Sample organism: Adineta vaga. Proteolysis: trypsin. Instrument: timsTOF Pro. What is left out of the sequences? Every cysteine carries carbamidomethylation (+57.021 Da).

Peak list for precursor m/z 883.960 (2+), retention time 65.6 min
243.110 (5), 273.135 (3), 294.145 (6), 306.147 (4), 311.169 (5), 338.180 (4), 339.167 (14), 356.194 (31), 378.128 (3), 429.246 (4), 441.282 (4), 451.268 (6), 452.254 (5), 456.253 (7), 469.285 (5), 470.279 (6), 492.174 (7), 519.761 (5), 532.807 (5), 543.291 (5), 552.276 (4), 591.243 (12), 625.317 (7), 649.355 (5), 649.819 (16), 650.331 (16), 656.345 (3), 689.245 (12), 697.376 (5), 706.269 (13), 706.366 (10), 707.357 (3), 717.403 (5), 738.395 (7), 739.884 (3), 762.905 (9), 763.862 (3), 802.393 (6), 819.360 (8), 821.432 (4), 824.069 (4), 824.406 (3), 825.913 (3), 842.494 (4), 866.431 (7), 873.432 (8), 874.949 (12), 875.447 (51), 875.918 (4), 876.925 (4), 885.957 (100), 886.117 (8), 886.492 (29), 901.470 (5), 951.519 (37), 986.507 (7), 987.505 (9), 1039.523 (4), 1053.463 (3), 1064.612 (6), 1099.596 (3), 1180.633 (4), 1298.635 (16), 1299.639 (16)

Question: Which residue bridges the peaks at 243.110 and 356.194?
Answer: The spacing of 113.084 matches leucine or isoleucine (L/I), whose residue mass is 113.084.

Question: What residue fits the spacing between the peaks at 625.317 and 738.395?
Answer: The gap is 113.078, which matches leucine or isoleucine (L/I), residue mass 113.084.

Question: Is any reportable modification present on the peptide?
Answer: No, there is none to report.

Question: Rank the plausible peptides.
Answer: QNILPYHYLGMVYR
Chance of being right: 0.99

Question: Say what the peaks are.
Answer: y2+ = 338.180, y5+ = 625.317, y6+ = 738.395, y7+ = 901.470, y8++ = 519.761, y10+ = 1298.635, y10++ = 649.819, y11++ = 706.366, y12++ = 762.905, b2+ = 243.110, b3+ = 356.194, b4+ = 469.285, b3-NH3+ = 339.167, b4-H2O+ = 451.268, b4-NH3+ = 452.254, a4+ = 441.282, precursor-H2O++ = 874.949, precursor-NH3++ = 875.447, y10+ 13C = 1299.639

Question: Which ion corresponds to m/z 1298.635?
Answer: The ion y10+ gives the peak at m/z 1298.635; it corresponds to the last 10 residues (PYHYLGMVYR), charge 1+.

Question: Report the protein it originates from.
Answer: Uncharacterized protein (EDS130_LOCUS11964, A0A814KL71, Adineta ricciae), residues 23 to 36 (shared; other genes: 5).

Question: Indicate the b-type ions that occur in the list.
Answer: b2, b3 and b4.